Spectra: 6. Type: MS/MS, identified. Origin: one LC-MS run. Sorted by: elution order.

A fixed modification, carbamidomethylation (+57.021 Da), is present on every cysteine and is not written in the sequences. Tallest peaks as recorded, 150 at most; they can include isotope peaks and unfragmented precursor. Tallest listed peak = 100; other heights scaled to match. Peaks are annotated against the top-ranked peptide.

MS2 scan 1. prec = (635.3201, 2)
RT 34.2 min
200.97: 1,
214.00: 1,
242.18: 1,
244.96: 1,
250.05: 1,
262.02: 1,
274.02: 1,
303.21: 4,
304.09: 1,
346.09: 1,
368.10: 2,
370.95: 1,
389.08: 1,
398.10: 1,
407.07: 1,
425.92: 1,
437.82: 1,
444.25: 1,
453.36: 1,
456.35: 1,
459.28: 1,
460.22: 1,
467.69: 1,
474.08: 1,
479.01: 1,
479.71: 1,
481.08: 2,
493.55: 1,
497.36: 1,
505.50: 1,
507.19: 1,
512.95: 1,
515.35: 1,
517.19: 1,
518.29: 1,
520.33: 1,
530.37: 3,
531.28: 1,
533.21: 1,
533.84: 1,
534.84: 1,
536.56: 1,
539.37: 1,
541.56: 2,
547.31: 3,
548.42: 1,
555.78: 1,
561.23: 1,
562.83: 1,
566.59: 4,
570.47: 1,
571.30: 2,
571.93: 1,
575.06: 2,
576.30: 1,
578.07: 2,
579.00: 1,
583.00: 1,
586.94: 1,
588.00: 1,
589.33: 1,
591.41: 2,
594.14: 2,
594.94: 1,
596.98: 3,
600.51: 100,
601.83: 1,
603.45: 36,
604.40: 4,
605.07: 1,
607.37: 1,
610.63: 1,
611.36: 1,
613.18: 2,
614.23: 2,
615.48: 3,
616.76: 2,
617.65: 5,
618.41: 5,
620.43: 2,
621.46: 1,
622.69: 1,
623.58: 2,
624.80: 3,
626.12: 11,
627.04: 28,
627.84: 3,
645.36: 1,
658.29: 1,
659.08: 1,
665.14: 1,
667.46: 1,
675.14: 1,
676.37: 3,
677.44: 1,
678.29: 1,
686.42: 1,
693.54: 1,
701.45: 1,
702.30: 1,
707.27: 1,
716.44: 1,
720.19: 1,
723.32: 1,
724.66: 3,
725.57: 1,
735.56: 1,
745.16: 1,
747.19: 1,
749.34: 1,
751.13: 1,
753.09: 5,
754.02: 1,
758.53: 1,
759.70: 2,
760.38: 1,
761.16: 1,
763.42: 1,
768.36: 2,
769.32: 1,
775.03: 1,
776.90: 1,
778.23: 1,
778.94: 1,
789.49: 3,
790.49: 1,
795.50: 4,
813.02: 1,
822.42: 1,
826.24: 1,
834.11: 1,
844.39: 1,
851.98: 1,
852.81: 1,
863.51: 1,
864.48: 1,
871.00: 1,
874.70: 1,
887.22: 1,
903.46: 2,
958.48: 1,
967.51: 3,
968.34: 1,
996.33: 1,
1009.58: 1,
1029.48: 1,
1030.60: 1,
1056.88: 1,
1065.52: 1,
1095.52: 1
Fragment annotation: 303.21 -> y2 +KR | 547.31 -> y4 +ED | 676.37 -> y5 +E | 789.49 -> y6 +L | 967.51 -> b8 | 530.37 -> y4-NH3 | 626.12 -> precursor-H2O^2 | 627.04 -> precursor-NH3^2 | 531.28 -> y4-NH3 M+1 | 548.42 -> y4 M+1 | 677.44 -> y5 M+1 | 790.49 -> y6 M+1 | 968.34 -> b8 M+1
Putative IDs:
#1 GM[+15.9949]YLLEEDKR - 0.99
Modifications: oxidation on M2
Chemical formula: C54H88N14O19S
Monoisotopic mass: 1268.6071 Da
Precursor error: +14.6 ppm
Bonds covered: 4 of 9

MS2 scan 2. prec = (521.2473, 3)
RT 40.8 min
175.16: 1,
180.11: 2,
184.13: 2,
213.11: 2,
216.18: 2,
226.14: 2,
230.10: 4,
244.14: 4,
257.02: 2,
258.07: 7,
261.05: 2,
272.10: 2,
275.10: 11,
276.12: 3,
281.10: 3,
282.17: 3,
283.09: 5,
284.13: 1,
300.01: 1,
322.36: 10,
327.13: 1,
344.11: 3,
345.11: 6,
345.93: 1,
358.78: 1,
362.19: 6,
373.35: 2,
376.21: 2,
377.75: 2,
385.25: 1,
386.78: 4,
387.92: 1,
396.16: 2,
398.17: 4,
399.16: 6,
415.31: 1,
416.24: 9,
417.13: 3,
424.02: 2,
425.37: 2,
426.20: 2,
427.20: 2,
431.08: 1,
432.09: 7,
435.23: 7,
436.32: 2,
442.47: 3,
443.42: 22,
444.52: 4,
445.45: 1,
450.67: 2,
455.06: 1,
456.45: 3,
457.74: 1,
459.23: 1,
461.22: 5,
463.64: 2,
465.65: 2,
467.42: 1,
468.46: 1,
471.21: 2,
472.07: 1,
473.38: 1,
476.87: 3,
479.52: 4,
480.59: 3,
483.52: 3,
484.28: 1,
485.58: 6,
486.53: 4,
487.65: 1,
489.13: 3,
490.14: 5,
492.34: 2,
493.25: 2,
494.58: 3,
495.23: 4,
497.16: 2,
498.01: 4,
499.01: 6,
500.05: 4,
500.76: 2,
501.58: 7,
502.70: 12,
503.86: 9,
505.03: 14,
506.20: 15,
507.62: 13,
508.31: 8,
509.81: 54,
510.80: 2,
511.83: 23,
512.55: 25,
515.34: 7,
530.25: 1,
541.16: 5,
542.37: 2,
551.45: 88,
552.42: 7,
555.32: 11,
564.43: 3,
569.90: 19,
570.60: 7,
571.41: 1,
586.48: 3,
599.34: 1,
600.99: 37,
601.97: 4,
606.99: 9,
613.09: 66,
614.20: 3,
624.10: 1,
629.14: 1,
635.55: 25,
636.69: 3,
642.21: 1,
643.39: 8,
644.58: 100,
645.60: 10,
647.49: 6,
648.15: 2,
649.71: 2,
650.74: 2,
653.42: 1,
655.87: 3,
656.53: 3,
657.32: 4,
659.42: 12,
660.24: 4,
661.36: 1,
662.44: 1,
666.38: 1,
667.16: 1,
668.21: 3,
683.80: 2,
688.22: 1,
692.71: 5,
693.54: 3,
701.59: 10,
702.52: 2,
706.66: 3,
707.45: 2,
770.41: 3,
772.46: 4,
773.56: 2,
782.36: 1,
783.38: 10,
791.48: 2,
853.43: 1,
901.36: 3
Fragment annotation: 272.10 -> y2 +PR | 435.23 -> y3 +Y | 506.20 -> y4 +A | 643.39 -> y5 +H | 322.36 -> y5^2 | 443.42 -> y7^2 +LE | 507.62 -> y8^2 +E | 551.45 -> y9^2 +S | 600.99 -> y10^2 +V | 644.58 -> y11^2 +S | 701.59 -> y12^2 +N | 275.10 -> b2 +CN | 362.19 -> b3 +S | 461.22 -> b4 +V | 635.55 -> y11-H2O^2 | 555.32 -> b10-H2O^2 | 436.32 -> y3 M+1
Putative IDs:
#1 CNSVSELEHAYPR - 0.99
Modifications: only the fixed ones
Chemical formula: C65H100N20O23S
Monoisotopic mass: 1560.6991 Da
Precursor error: +13.4 ppm
Bonds covered: 10 of 12

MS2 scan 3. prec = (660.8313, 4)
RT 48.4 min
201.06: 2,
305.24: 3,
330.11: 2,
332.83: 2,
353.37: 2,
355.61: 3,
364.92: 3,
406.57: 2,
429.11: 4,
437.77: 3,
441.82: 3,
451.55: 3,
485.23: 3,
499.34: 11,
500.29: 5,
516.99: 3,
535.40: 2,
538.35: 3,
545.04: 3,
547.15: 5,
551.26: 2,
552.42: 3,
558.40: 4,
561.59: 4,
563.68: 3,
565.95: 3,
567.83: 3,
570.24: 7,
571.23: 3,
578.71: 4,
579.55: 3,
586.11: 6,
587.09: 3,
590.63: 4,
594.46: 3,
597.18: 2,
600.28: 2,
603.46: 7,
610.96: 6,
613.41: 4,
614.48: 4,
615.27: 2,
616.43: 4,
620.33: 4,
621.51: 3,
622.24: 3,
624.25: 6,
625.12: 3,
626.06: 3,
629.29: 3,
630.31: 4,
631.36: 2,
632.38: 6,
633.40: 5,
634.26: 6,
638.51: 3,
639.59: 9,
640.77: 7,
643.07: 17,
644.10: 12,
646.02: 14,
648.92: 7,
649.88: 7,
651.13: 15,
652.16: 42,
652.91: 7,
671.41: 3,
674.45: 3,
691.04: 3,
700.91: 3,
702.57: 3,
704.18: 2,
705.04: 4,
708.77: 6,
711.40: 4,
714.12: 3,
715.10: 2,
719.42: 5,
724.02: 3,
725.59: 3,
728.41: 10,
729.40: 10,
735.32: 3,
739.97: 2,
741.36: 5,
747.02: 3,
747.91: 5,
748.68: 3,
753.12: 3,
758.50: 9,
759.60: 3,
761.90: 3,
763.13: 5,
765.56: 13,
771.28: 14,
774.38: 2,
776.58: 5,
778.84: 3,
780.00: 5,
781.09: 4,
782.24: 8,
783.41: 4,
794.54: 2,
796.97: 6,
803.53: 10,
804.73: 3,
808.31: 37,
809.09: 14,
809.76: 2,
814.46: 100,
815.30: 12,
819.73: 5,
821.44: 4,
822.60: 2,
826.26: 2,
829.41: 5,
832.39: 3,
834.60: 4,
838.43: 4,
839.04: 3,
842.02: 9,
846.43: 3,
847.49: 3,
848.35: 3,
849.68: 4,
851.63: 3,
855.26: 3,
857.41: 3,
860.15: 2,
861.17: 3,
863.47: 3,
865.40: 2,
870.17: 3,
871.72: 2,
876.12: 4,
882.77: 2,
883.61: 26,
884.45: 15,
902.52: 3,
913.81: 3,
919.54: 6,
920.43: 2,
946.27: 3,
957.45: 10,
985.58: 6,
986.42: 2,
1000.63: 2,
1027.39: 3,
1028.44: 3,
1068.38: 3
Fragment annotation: 305.24 -> y3 +ASK | 499.34 -> y5 +GH | 728.41 -> y8 +GTA | 771.28 -> y21^3 | 814.46 -> y22^3 +E | 803.53 -> b7 | 902.52 -> b8 +V | 883.61 -> b15^2 | 957.45 -> b16^2 +F | 808.31 -> y22-H2O^3 | 500.29 -> y5 M+1
Putative IDs:
#1 TVEAMRDVCIARYEAFGTAGHASK - 0.99
Modifications: only the fixed ones
Chemical formula: C112H178N34O36S2
Monoisotopic mass: 2639.2584 Da
Precursor error: +14.2 ppm
Bonds covered: 8 of 23

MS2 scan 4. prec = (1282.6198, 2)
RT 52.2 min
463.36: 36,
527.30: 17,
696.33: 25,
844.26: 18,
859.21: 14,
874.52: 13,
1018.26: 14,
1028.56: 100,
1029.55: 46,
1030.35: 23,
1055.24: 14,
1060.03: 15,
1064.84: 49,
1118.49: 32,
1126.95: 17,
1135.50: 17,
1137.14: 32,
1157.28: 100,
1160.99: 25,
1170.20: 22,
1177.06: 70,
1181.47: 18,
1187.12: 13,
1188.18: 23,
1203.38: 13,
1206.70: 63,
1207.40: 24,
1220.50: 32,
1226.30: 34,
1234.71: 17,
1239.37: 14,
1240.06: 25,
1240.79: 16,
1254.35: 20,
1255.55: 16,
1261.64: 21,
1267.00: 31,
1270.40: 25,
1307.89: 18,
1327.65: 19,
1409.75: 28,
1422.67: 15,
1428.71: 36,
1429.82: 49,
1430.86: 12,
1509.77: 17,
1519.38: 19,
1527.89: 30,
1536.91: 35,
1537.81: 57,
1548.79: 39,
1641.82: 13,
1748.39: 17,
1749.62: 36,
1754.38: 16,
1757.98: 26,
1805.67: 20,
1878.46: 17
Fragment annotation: 1028.56 -> y9 | 1157.28 -> y10 +E | 1327.65 -> y12 +GL | 1428.71 -> y13 +T | 1527.89 -> y14 +V | 1536.91 -> b14 | 1509.77 -> y14-H2O | 1118.49 -> b10-H2O | 874.52 -> y7 or b8 | 1029.55 -> y9 M+1
Putative IDs:
#1 NTDTEKQGYVTGLEPGTSFSYNR - 0.90
Modifications: none
Chemical formula: C110H166N30O41
Monoisotopic mass: 2563.1827 Da
Precursor error: +16.5 ppm
Bonds covered: 5 of 22

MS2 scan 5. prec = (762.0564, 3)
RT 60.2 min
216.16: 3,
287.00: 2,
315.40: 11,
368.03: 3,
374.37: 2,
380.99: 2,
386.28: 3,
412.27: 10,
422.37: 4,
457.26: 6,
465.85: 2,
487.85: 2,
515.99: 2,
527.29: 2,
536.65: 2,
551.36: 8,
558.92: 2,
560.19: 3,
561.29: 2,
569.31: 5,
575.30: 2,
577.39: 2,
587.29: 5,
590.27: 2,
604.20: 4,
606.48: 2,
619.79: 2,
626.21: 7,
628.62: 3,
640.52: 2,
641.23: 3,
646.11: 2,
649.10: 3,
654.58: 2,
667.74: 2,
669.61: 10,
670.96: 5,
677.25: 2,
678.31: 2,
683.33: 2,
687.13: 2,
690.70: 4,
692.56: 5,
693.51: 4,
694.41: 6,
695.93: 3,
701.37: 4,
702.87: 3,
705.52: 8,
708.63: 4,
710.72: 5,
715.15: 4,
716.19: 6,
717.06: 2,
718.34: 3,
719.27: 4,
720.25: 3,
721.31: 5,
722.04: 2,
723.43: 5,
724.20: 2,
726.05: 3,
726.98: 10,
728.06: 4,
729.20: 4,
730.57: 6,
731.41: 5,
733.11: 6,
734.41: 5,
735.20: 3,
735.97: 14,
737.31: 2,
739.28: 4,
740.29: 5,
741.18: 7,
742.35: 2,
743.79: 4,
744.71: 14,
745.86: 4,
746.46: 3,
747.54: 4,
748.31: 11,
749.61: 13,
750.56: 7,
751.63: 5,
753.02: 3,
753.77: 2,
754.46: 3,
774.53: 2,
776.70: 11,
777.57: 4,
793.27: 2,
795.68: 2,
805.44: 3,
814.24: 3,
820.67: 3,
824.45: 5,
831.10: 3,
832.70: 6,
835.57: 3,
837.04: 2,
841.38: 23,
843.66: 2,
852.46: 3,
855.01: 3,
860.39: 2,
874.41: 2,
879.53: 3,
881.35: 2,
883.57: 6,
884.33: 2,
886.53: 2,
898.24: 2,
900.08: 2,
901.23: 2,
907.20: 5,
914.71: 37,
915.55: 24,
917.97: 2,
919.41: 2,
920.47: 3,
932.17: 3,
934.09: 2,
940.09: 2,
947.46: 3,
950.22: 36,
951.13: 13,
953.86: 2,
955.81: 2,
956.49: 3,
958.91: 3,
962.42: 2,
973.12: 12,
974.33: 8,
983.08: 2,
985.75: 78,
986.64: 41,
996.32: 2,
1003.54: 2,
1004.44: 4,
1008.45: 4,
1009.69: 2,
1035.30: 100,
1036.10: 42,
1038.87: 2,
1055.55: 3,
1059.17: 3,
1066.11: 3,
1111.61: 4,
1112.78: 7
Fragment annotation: 669.61 -> y12^2 | 726.98 -> y13^2 +D | 776.70 -> y14^2 +V | 841.38 -> y15^2 +E | 914.71 -> y16^2 +F | 950.22 -> y17^2 +A | 985.75 -> y18^2 +A | 1035.30 -> y19^2 +V | 216.16 -> b2 +SQ | 315.40 -> b3 +V | 386.28 -> b4 +A | 457.26 -> b5 +A | 947.46 -> b9 | 1004.44 -> b10 +G
Putative IDs:
#1 SQVAAFEVDGAFSSPDRPLYK - 0.90
Modifications: none
Chemical formula: C103H154N26O33
Monoisotopic mass: 2283.1172 Da
Precursor error: +13.2 ppm
Bonds covered: 9 of 20

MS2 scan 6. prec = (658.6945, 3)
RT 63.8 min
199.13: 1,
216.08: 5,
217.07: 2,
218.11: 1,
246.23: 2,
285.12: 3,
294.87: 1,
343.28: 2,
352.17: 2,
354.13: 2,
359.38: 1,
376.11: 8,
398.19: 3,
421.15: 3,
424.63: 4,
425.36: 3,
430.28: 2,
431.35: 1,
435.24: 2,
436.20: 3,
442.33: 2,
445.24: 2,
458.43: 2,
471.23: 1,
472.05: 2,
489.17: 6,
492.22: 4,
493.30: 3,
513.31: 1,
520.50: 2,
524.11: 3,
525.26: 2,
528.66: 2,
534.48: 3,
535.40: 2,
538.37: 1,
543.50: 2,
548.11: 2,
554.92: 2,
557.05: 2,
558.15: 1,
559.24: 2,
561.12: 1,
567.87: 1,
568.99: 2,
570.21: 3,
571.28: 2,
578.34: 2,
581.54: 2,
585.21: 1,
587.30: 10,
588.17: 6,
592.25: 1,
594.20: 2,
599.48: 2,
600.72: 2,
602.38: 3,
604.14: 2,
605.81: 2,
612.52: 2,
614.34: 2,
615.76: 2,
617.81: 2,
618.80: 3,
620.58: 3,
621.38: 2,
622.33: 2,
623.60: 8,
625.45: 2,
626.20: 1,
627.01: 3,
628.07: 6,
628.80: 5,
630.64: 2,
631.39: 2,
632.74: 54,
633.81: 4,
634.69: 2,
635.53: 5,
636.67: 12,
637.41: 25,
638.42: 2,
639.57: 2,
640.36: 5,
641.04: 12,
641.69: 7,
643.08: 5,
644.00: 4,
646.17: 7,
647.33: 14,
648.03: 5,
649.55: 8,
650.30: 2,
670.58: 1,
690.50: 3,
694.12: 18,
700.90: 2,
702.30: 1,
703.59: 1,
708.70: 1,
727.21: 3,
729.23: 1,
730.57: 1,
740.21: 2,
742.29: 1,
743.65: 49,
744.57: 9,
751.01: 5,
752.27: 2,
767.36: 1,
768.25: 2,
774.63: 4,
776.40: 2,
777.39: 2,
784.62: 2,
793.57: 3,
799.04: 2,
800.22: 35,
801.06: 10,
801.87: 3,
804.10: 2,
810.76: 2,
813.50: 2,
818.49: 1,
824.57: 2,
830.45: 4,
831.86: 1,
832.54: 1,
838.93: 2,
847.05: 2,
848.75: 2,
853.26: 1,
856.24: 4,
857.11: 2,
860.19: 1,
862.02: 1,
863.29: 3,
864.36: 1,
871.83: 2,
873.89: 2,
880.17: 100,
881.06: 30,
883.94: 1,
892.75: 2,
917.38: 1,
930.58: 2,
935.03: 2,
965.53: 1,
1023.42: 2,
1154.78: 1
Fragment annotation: 694.12 -> y13^2 | 743.65 -> y14^2 +V | 800.22 -> y15^2 +I | 880.17 -> y16^2 +C | 587.30 -> y16^3 | 216.08 -> b2 +SQ | 376.11 -> b3 +C | 489.17 -> b4 +I | 636.67 -> b11^2 | 570.21 -> b5-H2O
Putative IDs:
#1 SQCIVTMPLLEGVDGVKK - 0.90
Modifications: only the fixed ones
Chemical formula: C85H148N22O27S2
Monoisotopic mass: 1973.0326 Da
Precursor error: +14.7 ppm
Bonds covered: 5 of 17

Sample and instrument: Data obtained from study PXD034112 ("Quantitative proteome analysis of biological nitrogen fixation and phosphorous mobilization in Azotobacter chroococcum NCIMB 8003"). Recorded for this sample: organism: Azotobacter chroococcum; strain: NCIMB 8003; material: cells. Digestion enzyme: trypsin. Fragmentation: CID; instrument: Orbitrap Fusion. Fragment m/z values are accurate only to about 0.5.